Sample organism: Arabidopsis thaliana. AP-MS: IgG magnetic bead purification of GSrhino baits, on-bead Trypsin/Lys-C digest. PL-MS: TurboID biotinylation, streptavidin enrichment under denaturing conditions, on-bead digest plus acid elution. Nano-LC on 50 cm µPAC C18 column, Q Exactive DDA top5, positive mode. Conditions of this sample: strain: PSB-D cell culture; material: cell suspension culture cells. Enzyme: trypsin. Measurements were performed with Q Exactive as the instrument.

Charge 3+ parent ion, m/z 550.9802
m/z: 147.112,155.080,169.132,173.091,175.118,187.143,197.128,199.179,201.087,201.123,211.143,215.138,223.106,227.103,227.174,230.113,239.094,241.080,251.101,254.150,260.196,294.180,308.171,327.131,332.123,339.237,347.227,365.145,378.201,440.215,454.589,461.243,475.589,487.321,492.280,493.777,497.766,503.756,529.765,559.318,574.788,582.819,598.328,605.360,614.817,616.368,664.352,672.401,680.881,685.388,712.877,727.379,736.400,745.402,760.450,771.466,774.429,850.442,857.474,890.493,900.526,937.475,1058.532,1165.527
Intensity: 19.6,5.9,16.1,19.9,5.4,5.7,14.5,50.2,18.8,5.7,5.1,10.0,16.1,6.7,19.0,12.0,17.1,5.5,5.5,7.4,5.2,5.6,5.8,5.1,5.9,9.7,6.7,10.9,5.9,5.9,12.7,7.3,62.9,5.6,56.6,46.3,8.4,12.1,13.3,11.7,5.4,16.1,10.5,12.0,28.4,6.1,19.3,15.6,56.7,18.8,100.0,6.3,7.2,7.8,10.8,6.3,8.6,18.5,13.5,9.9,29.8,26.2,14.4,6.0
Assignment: ILPVGIHM(ox)GQIESIK
Confidence: 99%
Mods: oxidation on M8; Calculated monoisotopic mass: 1649.9175 Da; Mass error: +0.8 ppm; Matched intensity: 43%; Bond coverage: 8 of 14; Observed mass: 1649.919 Da
Annotated peaks:
m/z 147.112: y1
m/z 199.179: a2
m/z 227.174: b2
m/z 254.150: internal PVG
m/z 260.196: y2
m/z 308.171: internal GIH
m/z 347.227: y3
m/z 475.589: y13+++
m/z 497.766: y9-CH4SO++
m/z 529.765: y9++
m/z 582.819: y11-CH4SO++
m/z 614.817: y11++
m/z 664.352: y12++
m/z 680.881: y13-CH4SO++
m/z 712.877: y13++
m/z 774.429: y7
m/z 1058.532: y9